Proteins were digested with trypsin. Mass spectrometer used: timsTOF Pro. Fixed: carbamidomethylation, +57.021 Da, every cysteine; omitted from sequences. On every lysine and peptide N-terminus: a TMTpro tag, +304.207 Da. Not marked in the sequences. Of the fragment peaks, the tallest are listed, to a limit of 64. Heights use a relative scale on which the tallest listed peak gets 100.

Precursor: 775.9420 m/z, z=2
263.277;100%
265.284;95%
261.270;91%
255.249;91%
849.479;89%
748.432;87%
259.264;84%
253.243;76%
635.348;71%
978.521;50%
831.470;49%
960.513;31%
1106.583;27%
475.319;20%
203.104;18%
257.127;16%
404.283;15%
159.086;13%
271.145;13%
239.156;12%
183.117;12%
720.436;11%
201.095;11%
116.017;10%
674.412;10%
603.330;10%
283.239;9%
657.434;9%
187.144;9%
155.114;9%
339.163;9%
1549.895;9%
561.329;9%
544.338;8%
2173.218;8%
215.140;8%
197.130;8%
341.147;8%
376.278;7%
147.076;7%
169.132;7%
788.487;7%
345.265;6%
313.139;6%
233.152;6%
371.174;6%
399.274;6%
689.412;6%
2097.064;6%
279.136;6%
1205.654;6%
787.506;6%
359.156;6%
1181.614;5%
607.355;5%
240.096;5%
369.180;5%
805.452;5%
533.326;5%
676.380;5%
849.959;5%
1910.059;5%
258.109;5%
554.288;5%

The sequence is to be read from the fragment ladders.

The 2+ precursor at m/z 775.9420 corresponds to a neutral mass of 1549.869 Da.

b series, N-terminal end first, starting from the mass of a proton (1.007):
b1 404.283: +403.276 = V with the terminal +304.21
b2 475.319: +71.036 = A
b3 635.348: +160.029 = C(+57.02)
b4 748.432: +113.084 = L/I
b5 849.479: +101.047 = T
b6 978.521: +129.042 = E
b7 1106.583: +128.062 = Q
b8 1205.654: +99.071 = V
Taking water and the last b ion from MH+ leaves 327.21 = a gap, not read here

Partial sequence: VACLTEQV<gap 327.21>. Read L as L or I.

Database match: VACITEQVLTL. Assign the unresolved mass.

327.21: LTL, 327.216 by calculation
Calculated mass 1549.871 Da; observed 1549.869 Da.

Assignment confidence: 0.99
Peaks accounted for: 233.152: y2, 404.283: b1, 475.319: b2, 635.348: b3, 748.432: b4, 849.479: b5, 978.521: b6, 1106.583: b7, 1205.654: b8, 215.140: y2-H2O, 831.470: b5-H2O, 960.513: b6-H2O, 607.355: a3, 720.436: a4, 341.147: internal TEQ-H2O, 359.156: internal TEQ